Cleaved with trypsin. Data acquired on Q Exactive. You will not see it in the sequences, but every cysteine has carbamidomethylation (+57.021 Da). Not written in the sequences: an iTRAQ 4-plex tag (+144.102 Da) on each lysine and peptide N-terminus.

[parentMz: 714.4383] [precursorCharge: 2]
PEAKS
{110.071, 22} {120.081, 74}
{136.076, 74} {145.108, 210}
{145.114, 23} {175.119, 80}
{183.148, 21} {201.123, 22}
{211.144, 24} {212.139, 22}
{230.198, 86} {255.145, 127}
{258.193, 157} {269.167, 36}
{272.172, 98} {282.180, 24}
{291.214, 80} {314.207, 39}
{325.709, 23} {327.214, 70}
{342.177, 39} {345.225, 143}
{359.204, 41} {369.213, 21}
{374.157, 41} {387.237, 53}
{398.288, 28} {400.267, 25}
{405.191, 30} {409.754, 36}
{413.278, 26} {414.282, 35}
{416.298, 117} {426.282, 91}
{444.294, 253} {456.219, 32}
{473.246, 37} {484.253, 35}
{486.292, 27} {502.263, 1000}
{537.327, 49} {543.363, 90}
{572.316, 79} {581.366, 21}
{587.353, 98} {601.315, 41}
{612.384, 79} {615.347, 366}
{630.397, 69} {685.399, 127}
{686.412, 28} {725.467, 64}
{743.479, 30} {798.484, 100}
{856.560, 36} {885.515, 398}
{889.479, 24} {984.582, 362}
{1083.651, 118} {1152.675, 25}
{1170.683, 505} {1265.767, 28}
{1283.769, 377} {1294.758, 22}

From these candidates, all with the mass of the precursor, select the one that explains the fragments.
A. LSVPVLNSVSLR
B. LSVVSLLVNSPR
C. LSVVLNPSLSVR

Answer: B (LSVVSLLVNSPR). Count of matched b and y ions: 7 for A, 18 for B and 9 for C.

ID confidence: 99%
What each peak is: [(145.11, "cleaved tag"), (175.12, "y1"), (201.12, "int(SL)"), (230.20, "a1"), (255.15, "y2-NH3"), (258.19, "b1"), (272.17, "y2"), (314.21, "int(SLL)"), (327.21, "b2-H2O"), (342.18, "y3-NH3"), (345.23, "b2"), (359.20, "y3"), (413.28, "int(VSLL)"), (416.30, "a3"), (426.28, "b3-H2O"), (444.29, "b3"), (456.22, "y4-NH3"), (473.25, "y4"), (543.36, "b4"), (572.32, "y5"), (612.38, "b5-H2O"), (630.40, "b5"), (685.40, "y6"), (725.47, "b6-H2O"), (743.48, "b6"), (798.48, "y7"), (856.56, "b7"), (885.52, "y8"), (984.58, "y9"), (1083.65, "y10"), (1152.68, "y11-H2O"), (1170.68, "y11")]